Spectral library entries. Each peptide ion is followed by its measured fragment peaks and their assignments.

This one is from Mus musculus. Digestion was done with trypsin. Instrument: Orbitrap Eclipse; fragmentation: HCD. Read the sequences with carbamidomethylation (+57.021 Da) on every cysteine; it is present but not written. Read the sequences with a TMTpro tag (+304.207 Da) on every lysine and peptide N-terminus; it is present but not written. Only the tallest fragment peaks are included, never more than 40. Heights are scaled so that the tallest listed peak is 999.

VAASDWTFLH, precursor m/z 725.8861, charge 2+
110.071	421	imm H
120.081	268	imm F
156.077	999	y1
159.092	229	imm W
181.597	130	?
230.170	59	?
233.180	30	?
249.123	29	int(TF)
251.150	86	y2-H2O
269.161	206	y2
273.682	30	?
305.215	82	cleaved tag
323.225	25	?
376.288	79	a1
404.283	288	b1
416.229	51	y3
417.192	32	?
451.320	71	?
453.750	37	?
459.746	32	?
475.320	180	b2
495.272	25	?
517.277	36	y4
518.275	53	?
546.357	203	b3
598.387	27	?
633.389	97	b4
703.356	25	y5
748.415	695	b5
888.474	225	?
906.489	144	a6
934.494	140	b6
991.516	55	?
1007.547	32	a7
1017.531	220	b7-H2O
1035.541	200	b7
1154.612	41	a8
1164.598	61	b8-H2O
1182.607	50	b8
1295.685	27	b9
Reliability: 99%